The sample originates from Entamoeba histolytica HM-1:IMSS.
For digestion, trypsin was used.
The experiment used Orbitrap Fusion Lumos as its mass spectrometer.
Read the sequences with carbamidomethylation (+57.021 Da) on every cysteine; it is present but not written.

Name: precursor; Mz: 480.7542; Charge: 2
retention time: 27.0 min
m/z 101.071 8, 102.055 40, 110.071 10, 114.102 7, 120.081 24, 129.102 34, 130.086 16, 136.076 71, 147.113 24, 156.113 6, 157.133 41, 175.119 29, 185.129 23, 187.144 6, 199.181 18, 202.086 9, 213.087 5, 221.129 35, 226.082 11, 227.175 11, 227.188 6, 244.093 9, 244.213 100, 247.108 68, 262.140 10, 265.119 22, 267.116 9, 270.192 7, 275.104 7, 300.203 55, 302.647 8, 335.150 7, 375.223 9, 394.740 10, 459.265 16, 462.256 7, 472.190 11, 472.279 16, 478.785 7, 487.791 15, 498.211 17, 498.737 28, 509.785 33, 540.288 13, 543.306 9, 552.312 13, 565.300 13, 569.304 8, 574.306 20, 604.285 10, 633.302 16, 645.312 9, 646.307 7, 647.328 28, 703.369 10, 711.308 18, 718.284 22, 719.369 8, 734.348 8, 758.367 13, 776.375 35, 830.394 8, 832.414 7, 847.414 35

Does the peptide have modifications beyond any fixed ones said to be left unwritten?
No, there is none to report.

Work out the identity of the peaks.
147.113: y1
262.140: y2
375.223: y3
462.256: y4
647.328: y6
776.375: y7
847.414: y8
185.129: b2
129.102: y1-H2O
130.086: y1-NH3
758.367: y7-H2O
830.394: y8-NH3
157.133: a2
101.071: imm(Q)
102.055: imm(E)

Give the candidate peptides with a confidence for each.
LAEGQSLDK
Assignment confidence: near certain, 99%
Other contenders: none close

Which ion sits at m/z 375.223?
The m/z 375.223 peak is y3, meaning the last 3 residues (LDK), charge 1+.

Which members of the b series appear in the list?
b2.

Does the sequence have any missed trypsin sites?
There are none.

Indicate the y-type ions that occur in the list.
y1, y2, y3, y4, y6, y7 and y8.